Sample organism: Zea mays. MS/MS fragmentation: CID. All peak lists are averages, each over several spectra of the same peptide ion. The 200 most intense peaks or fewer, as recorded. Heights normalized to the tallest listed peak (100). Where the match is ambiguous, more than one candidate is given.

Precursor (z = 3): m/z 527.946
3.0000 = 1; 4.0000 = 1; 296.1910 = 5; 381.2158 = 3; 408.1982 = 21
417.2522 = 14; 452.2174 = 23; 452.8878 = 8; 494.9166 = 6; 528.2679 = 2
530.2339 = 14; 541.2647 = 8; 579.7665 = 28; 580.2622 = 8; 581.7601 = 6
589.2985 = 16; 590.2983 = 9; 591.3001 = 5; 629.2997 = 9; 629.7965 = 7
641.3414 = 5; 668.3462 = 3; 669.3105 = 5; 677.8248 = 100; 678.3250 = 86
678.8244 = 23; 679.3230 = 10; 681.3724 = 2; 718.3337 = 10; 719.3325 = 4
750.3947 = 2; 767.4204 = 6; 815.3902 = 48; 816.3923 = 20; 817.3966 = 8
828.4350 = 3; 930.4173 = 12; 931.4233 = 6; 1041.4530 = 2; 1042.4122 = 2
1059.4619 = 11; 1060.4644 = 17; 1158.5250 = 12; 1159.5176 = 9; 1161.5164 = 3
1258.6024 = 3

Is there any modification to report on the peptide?
None.

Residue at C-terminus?
That is arginine (R).

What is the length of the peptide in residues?
Residue count: 14.

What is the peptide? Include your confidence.
VKPVVEDPEGDKNR
Confidence: 0.99

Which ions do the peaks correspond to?
y3+ +KNR	417.2522
y5+ +GD	589.2985
y6+ +E	718.3337
y7+ +P	815.3902
y7++	408.1982
y8+ +D	930.4173
y9+ +E	1059.4619
y9++	530.2339
y10+ +V	1158.5250
y10++	579.7665
y11++ +V	629.2997
y12++ +P	677.8248
y12+++	452.2174
y13+++ +K	494.9166
b7+	767.4204
y9-H2O+	1041.4530
y12-NH3++	669.3105
b7-NH3+	750.3947
internal-PVV	296.1910
y10++ M+1	580.2622
y5+ M+1	590.2983
y5+ M+2	591.3001
y11++ M+1	629.7965
y12++ M+1	678.3250
y12++ M+2	678.8244
y12++ M+3	679.3230
y6+ M+1	719.3325
y7+ M+1	816.3923
y7+ M+2	817.3966
y8+ M+1	931.4233
y10+ M+1	1159.5176